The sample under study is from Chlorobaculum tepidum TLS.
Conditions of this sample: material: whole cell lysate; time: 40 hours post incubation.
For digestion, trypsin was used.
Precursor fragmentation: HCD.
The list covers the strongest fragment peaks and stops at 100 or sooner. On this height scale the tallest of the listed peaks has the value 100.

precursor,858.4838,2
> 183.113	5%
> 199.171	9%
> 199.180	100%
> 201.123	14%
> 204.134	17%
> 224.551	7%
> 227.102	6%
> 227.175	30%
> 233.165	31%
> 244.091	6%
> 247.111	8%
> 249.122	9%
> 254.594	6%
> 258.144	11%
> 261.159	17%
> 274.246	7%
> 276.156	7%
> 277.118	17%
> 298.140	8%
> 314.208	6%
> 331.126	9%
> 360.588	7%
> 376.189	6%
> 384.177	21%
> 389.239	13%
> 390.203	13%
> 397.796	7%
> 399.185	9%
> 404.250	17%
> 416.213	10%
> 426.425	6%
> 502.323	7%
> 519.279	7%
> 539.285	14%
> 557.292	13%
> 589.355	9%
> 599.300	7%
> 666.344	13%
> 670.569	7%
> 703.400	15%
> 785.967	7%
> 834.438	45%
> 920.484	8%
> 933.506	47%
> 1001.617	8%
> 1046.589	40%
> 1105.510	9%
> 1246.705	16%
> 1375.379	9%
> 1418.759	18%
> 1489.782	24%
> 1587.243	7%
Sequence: LIAGDSLLVMNSLLEK, probability 0.99
Precursor mass error: -0.5 ppm
Intensity explained: 58%
Cleavages seen: 12 of 15
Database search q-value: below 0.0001
Organism: Chlorobaculum tepidum
Residues whose order the peaks leave open: G4-D5, E15-K16
Annotated peaks: 199.180 = a2+, 933.506 = y8+, 834.438 = y7+, 1046.589 = y9+, 227.175 = b2+, 1489.782 = y14+, 1418.759 = y13+, 1246.705 = y11+, 703.400 = y6+, 539.285 = b6-H2O+, 201.123 = int SL, 389.239 = y3+, 557.292 = b6+, 258.144 = y2-H2O+, 589.355 = y5+, 331.126 = int AGDS, 502.323 = y4+, 276.156 = y2+, 244.091 = int AGD, 314.208 = int SLL, 183.113 = int SL-H2O